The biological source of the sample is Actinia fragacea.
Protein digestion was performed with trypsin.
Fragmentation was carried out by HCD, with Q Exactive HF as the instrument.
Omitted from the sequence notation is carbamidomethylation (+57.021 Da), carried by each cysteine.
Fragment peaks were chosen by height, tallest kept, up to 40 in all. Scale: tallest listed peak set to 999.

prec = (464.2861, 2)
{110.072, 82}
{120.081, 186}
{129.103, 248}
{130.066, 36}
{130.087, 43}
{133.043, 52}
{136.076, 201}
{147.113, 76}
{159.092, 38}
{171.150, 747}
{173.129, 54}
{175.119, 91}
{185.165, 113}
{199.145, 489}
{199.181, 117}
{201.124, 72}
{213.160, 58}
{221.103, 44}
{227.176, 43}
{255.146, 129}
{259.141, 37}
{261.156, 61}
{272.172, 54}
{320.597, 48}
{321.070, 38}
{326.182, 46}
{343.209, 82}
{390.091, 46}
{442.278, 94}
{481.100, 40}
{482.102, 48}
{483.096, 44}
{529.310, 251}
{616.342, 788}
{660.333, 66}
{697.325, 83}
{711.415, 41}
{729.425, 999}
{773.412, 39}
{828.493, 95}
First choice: VVISSVAPR
Estimated confidence: 99%
Chemical formula: C41H74N12O12; Share of listed intensity explained: 71%; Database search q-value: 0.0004
Marked peaks:
171.150  a2
173.129  internal-IS-CO
175.119  y1
185.165  internal-VI-CO
199.145  b2
201.124  internal-IS
213.160  internal-VI
255.146  y2-NH3
272.172  y2
326.182  y3-NH3
343.209  y3
442.278  y4
529.310  y5
616.342  y6
711.415  y7-H2O
729.425  y7
828.493  y8